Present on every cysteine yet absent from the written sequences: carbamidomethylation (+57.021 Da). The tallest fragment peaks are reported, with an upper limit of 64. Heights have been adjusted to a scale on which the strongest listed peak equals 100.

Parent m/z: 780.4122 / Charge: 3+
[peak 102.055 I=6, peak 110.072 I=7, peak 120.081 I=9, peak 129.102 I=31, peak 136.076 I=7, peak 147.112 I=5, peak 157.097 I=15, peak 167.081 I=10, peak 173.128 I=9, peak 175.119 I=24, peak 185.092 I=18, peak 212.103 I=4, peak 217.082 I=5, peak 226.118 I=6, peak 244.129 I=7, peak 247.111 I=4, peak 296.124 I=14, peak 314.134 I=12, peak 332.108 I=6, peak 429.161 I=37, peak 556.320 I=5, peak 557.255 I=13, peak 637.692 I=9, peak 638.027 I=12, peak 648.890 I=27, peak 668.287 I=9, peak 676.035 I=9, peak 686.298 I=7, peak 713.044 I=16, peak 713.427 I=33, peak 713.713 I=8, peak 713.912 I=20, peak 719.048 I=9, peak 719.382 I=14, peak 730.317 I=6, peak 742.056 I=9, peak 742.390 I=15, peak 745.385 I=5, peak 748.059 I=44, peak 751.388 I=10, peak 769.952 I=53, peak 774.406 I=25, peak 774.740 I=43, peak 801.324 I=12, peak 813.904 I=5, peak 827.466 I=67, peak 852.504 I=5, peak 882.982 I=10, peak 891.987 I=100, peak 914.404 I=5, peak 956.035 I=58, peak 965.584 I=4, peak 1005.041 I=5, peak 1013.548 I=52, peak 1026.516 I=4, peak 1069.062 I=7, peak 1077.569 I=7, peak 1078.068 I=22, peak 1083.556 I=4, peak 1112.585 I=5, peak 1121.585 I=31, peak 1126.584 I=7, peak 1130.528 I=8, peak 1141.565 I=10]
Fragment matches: 175.119 y1+ +R, 713.427 y7+, 648.890 y12++, 769.952 y14++ +IE, 827.466 y15++ +D, 891.987 y16++ +E, 956.035 y17++ +K, 1013.548 y18++ +D, 676.035 y18+++, 1078.068 y19++ +E, 719.048 y19+++, 1121.585 y20++ +S, 748.059 y20+++, 185.092 b2+ +PS, 314.134 b3+ +E, 429.161 b4+ +D, 557.255 b5+ +K, 686.298 b6+ +E, 801.324 b7+ +D, 914.404 b8+ +I, 813.904 b14++, 1026.516 b19++, 852.504 y8-NH3+, 965.584 y9-NH3+, 882.982 y16-H2O++, 1005.041 y18-NH3++, 1069.062 y19-H2O++, 1112.585 y20-H2O++, 167.081 b2-H2O+, 296.124 b3-H2O+, 668.287 b6-H2O+, 157.097 a2+, 774.406 prec-H2O+++, 774.740 prec-NH3+++, 217.082 internal SE, 244.129 internal DK, 332.108 internal SED, 102.055 imm. E, 719.382 y19+++ iso1
Sequence: PSEDKEDIESNLLRPTGVALR [99%]
Error: +0.8 ppm; Share of listed intensity explained: 78%; Protein's organism: Homo sapiens; Measured neutral mass: 2338.215 Da

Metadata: Sample organism: Homo sapiens. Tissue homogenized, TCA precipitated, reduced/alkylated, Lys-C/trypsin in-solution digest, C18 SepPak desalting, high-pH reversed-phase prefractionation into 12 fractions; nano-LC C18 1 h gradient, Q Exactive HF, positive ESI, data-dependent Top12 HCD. Experimental condition: material: right atrium biopsy; clinical group: mitral valve regurgitation; fraction: 11. The digestion used trypsin. Fragmentation used: HCD.